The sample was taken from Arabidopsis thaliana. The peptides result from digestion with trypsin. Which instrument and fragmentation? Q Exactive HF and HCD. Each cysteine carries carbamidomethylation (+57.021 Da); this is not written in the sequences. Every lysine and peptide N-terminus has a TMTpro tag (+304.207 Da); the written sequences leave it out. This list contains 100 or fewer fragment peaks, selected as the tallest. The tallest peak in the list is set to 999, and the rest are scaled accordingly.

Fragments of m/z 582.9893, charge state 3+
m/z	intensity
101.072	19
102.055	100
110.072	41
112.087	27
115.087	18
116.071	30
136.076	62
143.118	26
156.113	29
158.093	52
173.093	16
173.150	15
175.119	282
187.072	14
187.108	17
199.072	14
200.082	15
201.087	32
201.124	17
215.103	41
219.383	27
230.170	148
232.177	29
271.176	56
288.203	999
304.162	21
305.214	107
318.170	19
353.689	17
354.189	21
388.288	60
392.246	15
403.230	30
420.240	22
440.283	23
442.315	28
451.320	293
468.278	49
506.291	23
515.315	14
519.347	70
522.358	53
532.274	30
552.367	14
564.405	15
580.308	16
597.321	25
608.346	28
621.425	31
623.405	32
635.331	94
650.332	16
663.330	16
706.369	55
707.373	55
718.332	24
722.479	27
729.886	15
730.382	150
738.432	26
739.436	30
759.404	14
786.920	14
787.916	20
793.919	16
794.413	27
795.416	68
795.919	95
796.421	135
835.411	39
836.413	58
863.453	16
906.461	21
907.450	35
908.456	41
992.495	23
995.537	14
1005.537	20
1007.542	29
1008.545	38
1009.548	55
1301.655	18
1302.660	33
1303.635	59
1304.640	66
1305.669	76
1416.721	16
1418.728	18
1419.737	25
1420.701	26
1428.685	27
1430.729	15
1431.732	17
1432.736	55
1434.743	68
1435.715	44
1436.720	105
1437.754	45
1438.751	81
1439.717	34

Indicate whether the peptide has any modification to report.
No modification to report.

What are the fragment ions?
y_1 175.119 | y_2 288.203 | y_3 403.230 | y_4 532.274 | y_6 718.332 | b_1 468.278 | b_2 597.321 | b_3^2+ 515.315 | b_5^2+ 608.346 | b_7^2+ 730.382 | b_8^2+ 786.920 | y_1-NH3 158.093 | y_2-NH3 271.176 | a_1 440.283 | immonium E 102.055 | immonium R-NH3 112.087 | immonium Y 136.076 | cleaved tag 305.214

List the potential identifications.
  YEKGEEDIR (confidence 99%)
Likely interfering peptide: SNEAEAVDTAK, 3+, precursor 581.65. Ions: y_1 451.320 | b_2 506.291 | y_2 522.358 | y_3 623.405 | b_3 635.331 | b_4 706.369 | y_4 738.432 | b_5 835.411